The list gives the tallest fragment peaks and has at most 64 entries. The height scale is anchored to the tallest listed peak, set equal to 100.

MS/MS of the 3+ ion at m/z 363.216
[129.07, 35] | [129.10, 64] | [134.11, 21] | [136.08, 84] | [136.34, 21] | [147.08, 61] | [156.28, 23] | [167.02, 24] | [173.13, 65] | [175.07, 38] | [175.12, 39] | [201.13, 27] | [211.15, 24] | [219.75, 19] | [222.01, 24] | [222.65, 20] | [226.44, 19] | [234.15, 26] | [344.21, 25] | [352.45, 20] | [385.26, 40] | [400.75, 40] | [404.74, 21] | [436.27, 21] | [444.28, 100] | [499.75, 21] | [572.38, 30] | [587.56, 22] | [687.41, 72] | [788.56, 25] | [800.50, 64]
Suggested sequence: SSILDKPLSK
Estimated confidence: 99%
Other candidates: n/a
Monoisotopic mass: 1086.6285 Da; Bonds covered: 6 of 9; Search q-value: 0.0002; Organism: Trichoplusia ni; Stretches of unproven order: P7-L8, S9-K10
Matched peaks: 129.10: y1-H2O | 147.08: a2 | 173.13: int SI-CO | 175.07: b2 | 201.13: int SI | 211.15: int PL | 222.65: y4++ | 234.15: y2 | 344.21: y6++ | 400.75: y7++ | 444.28: y4 | 572.38: y5 | 687.41: y6 | 800.50: y7

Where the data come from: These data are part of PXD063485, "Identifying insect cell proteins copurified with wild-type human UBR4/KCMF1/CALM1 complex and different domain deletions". The sample comes from Trichoplusia ni. Recorded for this sample: strain: High Five cells; material: purified recombinant human UBR4/KCMF1/CALM1 complex with copurified insect proteins; extract: HisTrap affinity and size-exclusion purification. Enzyme: trypsin. Spectra were recorded on Orbitrap Exploris 480 using HCD fragmentation.